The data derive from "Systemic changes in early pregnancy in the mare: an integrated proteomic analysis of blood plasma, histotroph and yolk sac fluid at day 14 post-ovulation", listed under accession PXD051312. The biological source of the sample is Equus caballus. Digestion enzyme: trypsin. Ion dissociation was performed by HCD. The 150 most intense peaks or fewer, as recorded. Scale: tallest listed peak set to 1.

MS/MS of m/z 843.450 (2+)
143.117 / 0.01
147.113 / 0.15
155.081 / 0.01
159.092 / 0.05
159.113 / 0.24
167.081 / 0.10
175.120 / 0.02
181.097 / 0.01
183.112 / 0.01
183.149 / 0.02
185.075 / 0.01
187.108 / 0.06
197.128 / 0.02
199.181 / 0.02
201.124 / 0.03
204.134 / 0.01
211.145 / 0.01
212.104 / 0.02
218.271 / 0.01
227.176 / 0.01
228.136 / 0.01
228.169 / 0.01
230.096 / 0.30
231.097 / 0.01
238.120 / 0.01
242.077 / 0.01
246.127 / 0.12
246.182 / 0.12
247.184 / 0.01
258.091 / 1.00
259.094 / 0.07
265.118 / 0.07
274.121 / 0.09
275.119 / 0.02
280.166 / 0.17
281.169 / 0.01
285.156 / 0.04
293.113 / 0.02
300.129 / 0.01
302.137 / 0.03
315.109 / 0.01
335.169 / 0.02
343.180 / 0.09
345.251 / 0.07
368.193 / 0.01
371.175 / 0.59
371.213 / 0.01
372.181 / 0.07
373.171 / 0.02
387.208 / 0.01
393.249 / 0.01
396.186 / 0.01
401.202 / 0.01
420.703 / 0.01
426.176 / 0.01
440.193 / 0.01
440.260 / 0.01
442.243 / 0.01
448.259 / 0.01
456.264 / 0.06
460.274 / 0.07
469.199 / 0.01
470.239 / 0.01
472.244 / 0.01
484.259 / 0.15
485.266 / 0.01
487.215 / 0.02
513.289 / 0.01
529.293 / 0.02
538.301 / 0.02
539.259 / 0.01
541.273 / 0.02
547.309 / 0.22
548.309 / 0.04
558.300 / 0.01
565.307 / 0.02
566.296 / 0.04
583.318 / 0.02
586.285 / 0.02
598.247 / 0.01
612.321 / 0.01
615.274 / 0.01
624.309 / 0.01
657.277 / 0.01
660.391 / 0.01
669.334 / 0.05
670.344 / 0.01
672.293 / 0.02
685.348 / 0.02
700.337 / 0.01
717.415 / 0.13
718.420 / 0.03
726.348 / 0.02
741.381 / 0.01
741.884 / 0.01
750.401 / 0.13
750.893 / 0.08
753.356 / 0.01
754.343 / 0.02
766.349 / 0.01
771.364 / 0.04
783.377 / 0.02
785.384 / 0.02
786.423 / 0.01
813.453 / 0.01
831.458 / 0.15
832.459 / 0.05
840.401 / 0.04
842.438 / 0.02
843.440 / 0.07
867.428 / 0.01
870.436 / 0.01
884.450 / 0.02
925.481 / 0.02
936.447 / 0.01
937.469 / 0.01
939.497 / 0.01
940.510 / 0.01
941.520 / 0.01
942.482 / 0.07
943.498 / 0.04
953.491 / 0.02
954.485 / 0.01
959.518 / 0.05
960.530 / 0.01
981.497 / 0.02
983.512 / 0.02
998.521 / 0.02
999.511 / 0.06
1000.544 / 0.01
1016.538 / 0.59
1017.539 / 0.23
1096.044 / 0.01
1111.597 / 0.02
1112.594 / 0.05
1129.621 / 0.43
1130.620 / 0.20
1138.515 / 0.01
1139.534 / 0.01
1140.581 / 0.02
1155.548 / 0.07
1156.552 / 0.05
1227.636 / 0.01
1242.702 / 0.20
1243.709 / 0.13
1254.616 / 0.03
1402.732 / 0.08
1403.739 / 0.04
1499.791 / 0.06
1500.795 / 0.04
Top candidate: SVPC(+57.02)ILGQNGISDVVK
How sure: 0.99
Mods: carbamidomethylation on C4
Elemental formula: C72H124N20O24S
Calculated mass: 1684.8818 Da
Explained intensity: 76%
Termini: one end was not made by the enzyme
Residues whose order the peaks leave open: S1-V2
Peak labels: y1+ 147.113 | y2+ 246.182 | y3+ 345.251 | y4+ 460.274 | y5+ 547.309 | y6+ 660.391 | y7+ 717.415 | y8+ 831.458 | y9+ 959.518 | y10+ 1016.538 | y11+ 1129.621 | y12+ 1242.702 | y13+ 1402.732 | y14+ 1499.791 | y14++ 750.401 | b2+ 187.108 | y2-H2O+ 228.169 | y5-H2O+ 529.293 | y8-H2O+ 813.453 | y9-NH3+ 942.482 | y10-H2O+ 998.521 | y10-NH3+ 999.511 | y11-NH3+ 1112.594 | y14-NH3++ 741.884 | b4-H2O+ 426.176 | b5-H2O+ 539.259 | a2+ 159.113 | int(IS-H2O) 183.112 | int(VP) 197.128 | int(IL-CO) 199.181 | int(IS) 201.124 | int(IL) 227.176 | int(PC(+57.02)-CO) 230.096 | int(C(+57.02)I-CO) 246.127 | int(PC(+57.02)) 258.091 | int(C(+57.02)I) 274.121 | int(NGI) 285.156 | int(GQN) 300.129 | int(SDV) 302.137 | int(PC(+57.02)I) 371.175 | int(GISD) 373.171 | int(C(+57.02)IL) 387.208 | int(SDVV) 401.202 | int(PC(+57.02)IL) 484.259 | int(PC(+57.02)ILGQ) 669.334 | int(PC(+57.02)-CO) isotope 231.097 | y2+ isotope 247.184 | int(PC(+57.02)) isotope 259.094 | int(PC(+57.02)I) isotope 372.181 | int(PC(+57.02)IL) isotope 485.266 | y5+ isotope 548.309 | int(PC(+57.02)ILGQ) isotope 670.344 | y7+ isotope 718.420 | y8+ isotope 832.459 | y9+ isotope 960.530 | y10+ isotope 1017.539 | y11+ isotope 1130.620 | y12+ isotope 1243.709 | y13+ isotope 1403.739 | y14+ isotope 1500.795